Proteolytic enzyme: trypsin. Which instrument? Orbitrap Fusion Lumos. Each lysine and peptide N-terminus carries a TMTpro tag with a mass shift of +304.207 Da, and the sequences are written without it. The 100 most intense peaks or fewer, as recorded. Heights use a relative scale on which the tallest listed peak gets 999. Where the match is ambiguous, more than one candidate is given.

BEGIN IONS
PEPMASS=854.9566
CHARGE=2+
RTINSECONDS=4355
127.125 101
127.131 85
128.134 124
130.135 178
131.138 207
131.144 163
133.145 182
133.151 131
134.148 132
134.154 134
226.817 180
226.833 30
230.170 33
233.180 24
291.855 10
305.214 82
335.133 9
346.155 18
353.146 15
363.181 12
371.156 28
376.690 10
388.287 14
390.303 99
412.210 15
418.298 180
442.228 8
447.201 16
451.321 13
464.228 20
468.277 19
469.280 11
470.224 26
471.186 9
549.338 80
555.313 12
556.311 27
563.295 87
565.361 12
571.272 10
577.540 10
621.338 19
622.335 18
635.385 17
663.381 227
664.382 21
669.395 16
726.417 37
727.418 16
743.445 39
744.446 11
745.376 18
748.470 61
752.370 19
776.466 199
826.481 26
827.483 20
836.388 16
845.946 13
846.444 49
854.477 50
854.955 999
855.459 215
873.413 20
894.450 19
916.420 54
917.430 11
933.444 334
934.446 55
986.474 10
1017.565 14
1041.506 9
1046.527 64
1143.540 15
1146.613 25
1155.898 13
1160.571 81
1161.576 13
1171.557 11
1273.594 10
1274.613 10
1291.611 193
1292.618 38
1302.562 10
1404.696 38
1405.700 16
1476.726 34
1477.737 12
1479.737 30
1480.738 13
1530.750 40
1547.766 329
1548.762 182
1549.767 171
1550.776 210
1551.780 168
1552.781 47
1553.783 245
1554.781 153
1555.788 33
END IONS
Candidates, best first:
1. IMNIPGSEVTGMR, probability 99%
Calculated mass: 1707.8973 Da | Mass error: +0.8 ppm | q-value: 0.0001 | Precursor neutral mass: 1707.899 Da | Residues the ladder does not order: G6-S7, G11-R13
Fragment assignments:
y3: 363.181
y4: 464.228
y5: 563.295
y8: 836.388
y9: 933.444
y10: 1046.527
y11: 1160.571
y12: 1291.611
b1: 418.298
b2: 549.338
b3: 663.381
b4: 776.466
b7: 1017.565
b8: 1146.613
y3-NH3: 346.155
y4-NH3: 447.201
y9-NH3: 916.420
y11-NH3: 1143.540
y12-H2O: 1273.594
a1: 390.303
a3: 635.385
a4: 748.470
precursor-H2O 2+: 845.946
precursor-NH3 2+: 846.444
precursor 2+: 854.955
int. PGSE: 371.156
int. PGSEV: 470.224
int. PGSEVT: 571.272
whole tag: 305.214
tag reporter: 127.125
tag reporter: 127.131
tag reporter: 128.134
tag reporter: 130.135
tag reporter: 131.138
tag reporter: 131.144
tag reporter: 133.145
tag reporter: 133.151
tag reporter: 134.148
tag reporter: 134.154
b3 isotope: 664.382
precursor 2+ isotope: 855.459
y9-NH3 isotope: 917.430
y9 isotope: 934.446
y11 isotope: 1161.576
y12 isotope: 1292.618